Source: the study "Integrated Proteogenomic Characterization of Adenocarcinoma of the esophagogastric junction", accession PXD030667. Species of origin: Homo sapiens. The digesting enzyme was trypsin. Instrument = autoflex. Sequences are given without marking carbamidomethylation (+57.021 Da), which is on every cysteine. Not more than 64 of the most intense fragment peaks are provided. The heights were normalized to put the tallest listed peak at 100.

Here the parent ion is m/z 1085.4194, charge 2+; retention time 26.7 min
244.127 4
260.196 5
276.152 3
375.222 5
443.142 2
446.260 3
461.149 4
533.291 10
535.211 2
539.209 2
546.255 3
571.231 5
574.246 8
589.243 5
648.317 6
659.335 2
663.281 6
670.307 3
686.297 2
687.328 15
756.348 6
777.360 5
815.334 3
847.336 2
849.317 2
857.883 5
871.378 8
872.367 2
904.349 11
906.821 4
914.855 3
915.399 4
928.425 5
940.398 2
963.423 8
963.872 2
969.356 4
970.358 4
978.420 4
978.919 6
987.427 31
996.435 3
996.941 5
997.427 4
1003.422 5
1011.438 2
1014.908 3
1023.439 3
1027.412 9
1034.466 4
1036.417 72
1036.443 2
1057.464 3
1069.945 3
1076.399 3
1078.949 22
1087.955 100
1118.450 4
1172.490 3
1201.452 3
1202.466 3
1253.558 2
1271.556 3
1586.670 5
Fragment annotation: 1036.417: p-98(2+), 687.328: b6, 533.291: y5, 574.246: b5, 871.378: b8-98, 963.423: y9, 648.317: y6, 756.348: b7-98, 260.196: y2, 777.360: y7, 375.222: y3, 906.821: b17-98(2+), 1034.466: y10, 970.358: b8 iso1, 461.149: int. EEDS, 969.356: b8, 244.127: b2, 670.307: b6-17, 1202.466: y11 iso1, 446.260: y4, 914.855: y17-98(2+), 1201.452: y11, 1076.399: p-18(2+), 659.335: a6, 849.317: b16-98(2+)
Proposed peptide: KDSNELS(+79.97)DS(+79.97)AGEEDSADLK (confidence 0.99)
Theoretical neutral mass: 2168.8036 Da | Precursor mass error: +9.5 ppm | Cleavages seen: 12 of 18 | Protein match: ATPase MORC2 (MORC2, Q9Y6X9) | Protein positions: 771-789 | Species: Homo sapiens